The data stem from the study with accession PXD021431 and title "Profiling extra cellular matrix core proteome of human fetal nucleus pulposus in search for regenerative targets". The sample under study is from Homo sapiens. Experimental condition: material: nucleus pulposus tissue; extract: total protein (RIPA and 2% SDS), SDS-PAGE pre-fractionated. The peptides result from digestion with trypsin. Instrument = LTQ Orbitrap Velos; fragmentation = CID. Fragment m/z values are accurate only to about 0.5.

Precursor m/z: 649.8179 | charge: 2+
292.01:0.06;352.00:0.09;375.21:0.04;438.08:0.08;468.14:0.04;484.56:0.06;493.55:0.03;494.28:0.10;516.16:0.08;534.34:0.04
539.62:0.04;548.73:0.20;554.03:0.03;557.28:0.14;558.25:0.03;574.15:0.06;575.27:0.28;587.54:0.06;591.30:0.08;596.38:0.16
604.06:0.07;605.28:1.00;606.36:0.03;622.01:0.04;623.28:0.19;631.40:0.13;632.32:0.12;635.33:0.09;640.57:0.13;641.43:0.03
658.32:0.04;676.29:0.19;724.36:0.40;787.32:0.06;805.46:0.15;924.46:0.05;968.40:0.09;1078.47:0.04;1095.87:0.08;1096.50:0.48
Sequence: NLM[+15.9949]SLTEYQIA
Assignment confidence: very strong
Alternatives: n/a
Modified residues: oxidation on M3
Formula: C56H91N13O20S
Theoretical neutral mass: 1297.6224 Da
Matched intensity: 66%
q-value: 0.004
Protein's organism: Homo sapiens
Peptide ends: one end was not made by the enzyme
Order not shown by the fragments: N1-M3, S4-L5, I10-A11
Peak identities:
- b3, 375.21
- y4, 494.28
- b5-H2O, 557.28
- b5, 575.27
- y5-H2O, 605.28
- y5, 623.28
- parent-H2O++, 640.57
- b6-H2O, 658.32
- b6, 676.29
- y6, 724.36
- b7-H2O, 787.32
- b7, 805.46
- y8, 924.46
- b8, 968.40
- b9-H2O, 1078.47
- b9, 1096.50